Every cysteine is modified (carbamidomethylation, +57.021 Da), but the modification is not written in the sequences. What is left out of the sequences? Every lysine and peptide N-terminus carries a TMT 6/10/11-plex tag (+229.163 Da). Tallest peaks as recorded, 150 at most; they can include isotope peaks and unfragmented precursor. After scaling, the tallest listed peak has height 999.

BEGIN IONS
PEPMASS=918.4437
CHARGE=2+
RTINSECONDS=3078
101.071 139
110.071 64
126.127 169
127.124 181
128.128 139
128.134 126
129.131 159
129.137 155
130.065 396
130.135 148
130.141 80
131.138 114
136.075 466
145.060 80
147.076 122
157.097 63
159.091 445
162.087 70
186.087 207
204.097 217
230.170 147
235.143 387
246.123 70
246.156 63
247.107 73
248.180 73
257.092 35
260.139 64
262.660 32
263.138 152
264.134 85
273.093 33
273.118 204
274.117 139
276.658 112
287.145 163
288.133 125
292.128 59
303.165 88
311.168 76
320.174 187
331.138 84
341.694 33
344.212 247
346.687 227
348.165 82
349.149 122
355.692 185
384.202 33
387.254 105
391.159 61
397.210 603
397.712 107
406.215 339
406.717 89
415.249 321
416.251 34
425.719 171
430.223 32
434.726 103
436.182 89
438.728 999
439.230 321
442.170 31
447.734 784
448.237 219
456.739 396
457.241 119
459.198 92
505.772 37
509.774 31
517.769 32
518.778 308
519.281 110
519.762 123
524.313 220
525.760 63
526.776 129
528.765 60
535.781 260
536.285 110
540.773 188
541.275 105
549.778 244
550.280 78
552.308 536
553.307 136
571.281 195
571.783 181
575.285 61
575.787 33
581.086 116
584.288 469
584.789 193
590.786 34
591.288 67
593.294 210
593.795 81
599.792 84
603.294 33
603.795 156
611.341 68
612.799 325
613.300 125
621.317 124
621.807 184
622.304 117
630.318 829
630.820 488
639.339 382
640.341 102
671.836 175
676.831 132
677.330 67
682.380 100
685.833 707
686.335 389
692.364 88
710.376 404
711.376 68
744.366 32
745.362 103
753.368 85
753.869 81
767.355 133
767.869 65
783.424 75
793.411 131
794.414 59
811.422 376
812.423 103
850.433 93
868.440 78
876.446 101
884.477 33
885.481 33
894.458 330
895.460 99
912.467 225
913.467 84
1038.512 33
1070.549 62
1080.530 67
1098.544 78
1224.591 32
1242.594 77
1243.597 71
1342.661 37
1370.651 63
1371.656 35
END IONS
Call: NAHSATTWSGQYVGGA, probability 99%
Precursor error: -4.0 ppm | Share of listed intensity explained: 55% | Protein match: Streptavidin (P22629) | Protein's organism: Streptomyces avidinii | Neutral mass: 1834.873 Da | Specificity: one end was not made by the enzyme | Order taken from the database: G15-A16
Marked peaks:
101.071 Q immonium
110.071 H immonium
126.127 reporter
127.124 reporter
128.128 reporter
128.134 reporter
129.131 reporter
129.137 reporter
130.135 reporter
130.141 reporter
131.138 reporter
136.075 Y immonium
145.060 internal-SG
147.076 y2
157.097 internal-VG
159.091 W immonium
186.087 y3-18
204.097 y3
230.170 intact tag
235.143 internal-YV-28
246.123 internal-WS-28
260.139 internal-TW-28
263.138 internal-YV
264.134 internal-QY-28
273.118 internal-SGQ
274.117 internal-WS
288.133 internal-TW
292.128 internal-QY
303.165 y4
331.138 internal-WSG
344.212 b1
349.149 internal-GQY
387.254 a2
415.249 b2
416.251 b2+i
436.182 internal-SGQY
459.198 internal-WSGQ
524.313 a3
540.773 b8-18^2
541.275 b8-18^2+i
549.778 b8^2
550.280 b8^2+i
552.308 b3
553.307 b3+i
584.288 b9-18^2
584.789 b9-18^2+i
593.294 b9^2
593.795 b9^2+i
611.341 a4
612.799 b10-18^2
613.300 b10-18^2+i
621.807 b10^2
622.304 b10^2+i
639.339 b4
640.341 b4+i
676.831 b11-18^2
677.330 b11-18^2+i
682.380 a5
685.833 b11^2
686.335 b11^2+i
692.364 b5-18
710.376 b5
711.376 b5+i
783.424 a6
793.411 b6-18
794.414 b6-18+i
811.422 b6
812.423 b6+i
884.477 a7
885.481 a7+i
894.458 b7-18
895.460 b7-18+i
912.467 b7
913.467 b7+i
1070.549 a8
1080.530 b8-18
1098.544 b8
1224.591 b10-18
1242.594 b10
1243.597 b10+i
1342.661 a11
1370.651 b11
1371.656 b11+i

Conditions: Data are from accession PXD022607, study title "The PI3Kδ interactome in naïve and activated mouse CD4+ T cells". Species of origin: Mus musculus. Streptavidin pull-down of p110δ-AviTag or control from lysates; in-gel trypsin digestion; TMT10plex labelling; high-pH reversed-phase fractionation; nLC-MS/MS on Q Exactive Plus with HCD. Sample conditions: material: CD4+ T cell blasts; extract: streptavidin affinity purification; mixed: p110δ-AviTag vs control pull-down, unstimulated vs TCR-stimulated. The enzyme used for digestion was trypsin. The measurements used Q Exactive Plus as the mass spectrometer and HCD for fragmentation.